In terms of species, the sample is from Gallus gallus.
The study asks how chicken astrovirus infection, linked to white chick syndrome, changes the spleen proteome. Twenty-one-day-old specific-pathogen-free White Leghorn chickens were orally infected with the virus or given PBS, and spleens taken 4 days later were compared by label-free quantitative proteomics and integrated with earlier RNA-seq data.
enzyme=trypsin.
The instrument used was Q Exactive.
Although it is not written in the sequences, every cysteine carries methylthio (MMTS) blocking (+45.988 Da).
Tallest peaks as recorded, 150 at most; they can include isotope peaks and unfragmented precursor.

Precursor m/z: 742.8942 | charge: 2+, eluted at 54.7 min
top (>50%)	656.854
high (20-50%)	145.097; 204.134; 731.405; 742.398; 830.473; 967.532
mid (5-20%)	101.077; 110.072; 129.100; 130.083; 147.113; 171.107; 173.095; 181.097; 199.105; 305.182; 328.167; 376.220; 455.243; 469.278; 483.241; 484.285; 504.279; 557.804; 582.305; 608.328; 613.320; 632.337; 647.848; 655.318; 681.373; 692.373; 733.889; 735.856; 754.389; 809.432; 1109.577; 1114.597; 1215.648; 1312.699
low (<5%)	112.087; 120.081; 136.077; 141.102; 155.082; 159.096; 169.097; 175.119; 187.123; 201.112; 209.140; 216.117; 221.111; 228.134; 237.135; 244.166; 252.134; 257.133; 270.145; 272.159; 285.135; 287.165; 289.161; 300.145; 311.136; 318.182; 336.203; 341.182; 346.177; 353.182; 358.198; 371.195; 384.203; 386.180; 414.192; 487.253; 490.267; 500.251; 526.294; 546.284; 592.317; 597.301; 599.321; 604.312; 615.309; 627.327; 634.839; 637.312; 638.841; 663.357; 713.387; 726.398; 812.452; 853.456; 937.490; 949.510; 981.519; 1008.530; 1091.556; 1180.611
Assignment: TAPTFHVVQQATGK, probability 0.99
Monoisotopic mass: 1483.7783 Da
Mass error: -3.0 ppm
Share of listed intensity explained: 69%
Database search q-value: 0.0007
Protein match: Uncharacterized protein (SIIL, A0A8V0Y3X9)
Protein positions: 401-414
Neutral mass: 1483.774 Da
Order taken from the database: none
Marked peaks:
- immonium H, 110.072
- immonium F, 120.081
- int. AP-28, 141.102
- a2, 145.097
- y1, 147.113
- b2-18, 155.082
- int. AP, 169.097
- y2, 204.134
- int. HV-28, 209.140
- int. VQ, 228.134
- int. HV, 237.135
- b3-18, 252.134
- b3, 270.145
- int. FH, 285.135
- y3, 305.182
- int. PTF-18, 328.167
- int. HVV, 336.203
- int. PTF, 346.177
- b4-18, 353.182
- b4, 371.195
- y4, 376.220
- int. FHV, 384.203
- int. TFH, 386.180
- y5-17, 487.253
- b5-18, 500.251
- y5, 504.279
- b10-18^2, 546.284
- y10^2, 557.804
- int. PTFHV, 582.305
- y11-18^2, 599.321
- y11^2, 608.328
- y6-17, 615.309
- a6, 627.327
- y6, 632.337
- b6-18, 637.312
- y12-18^2, 647.848
- b6, 655.318
- y12^2, 656.854
- int. PTFHVV, 681.373
- y13^2, 692.373
- y7-18, 713.387
- a7, 726.398
- y7, 731.405
- precursor-18^2, 733.889
- b7, 754.389
- y8, 830.473
- b8, 853.456
- y9, 967.532
- b9, 981.519
- b10-18, 1091.556
- b10, 1109.577
- y10, 1114.597
- b11, 1180.611
- y11, 1215.648
- y12, 1312.699